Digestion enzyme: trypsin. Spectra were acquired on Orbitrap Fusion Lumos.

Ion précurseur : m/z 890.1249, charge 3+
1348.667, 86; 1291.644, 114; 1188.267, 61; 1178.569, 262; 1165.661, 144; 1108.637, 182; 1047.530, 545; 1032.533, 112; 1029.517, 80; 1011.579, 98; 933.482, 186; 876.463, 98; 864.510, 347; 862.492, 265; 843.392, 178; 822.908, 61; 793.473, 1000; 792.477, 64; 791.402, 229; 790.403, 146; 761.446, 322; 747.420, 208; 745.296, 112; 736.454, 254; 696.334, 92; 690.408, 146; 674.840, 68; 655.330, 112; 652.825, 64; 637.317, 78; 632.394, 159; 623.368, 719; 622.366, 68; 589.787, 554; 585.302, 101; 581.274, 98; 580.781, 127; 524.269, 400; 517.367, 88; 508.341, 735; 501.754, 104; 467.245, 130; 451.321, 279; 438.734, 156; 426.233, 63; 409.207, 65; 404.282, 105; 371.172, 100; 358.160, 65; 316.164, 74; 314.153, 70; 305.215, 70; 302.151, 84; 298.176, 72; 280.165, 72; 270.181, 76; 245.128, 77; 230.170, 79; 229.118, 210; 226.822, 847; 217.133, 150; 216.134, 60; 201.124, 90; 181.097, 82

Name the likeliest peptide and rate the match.
* VEEPTVGMVFSVNNGPFAGLDGK(tmtpro) (0.99)

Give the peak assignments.
201.124	a2
229.118	b2
280.165	int(PTV-H2O)
298.176	int(PTV)
302.151	int(GPF)
305.215	whole tag
316.164	int(PFA)
358.160	b3
451.321	y1
508.341	y2
585.302	int(PTVGMV)
623.368	y3
637.317	b6-H2O
655.330	b6
736.454	y4
793.473	y5
843.392	b8
864.510	y6
1011.579	y7
1108.637	y8
1165.661	y9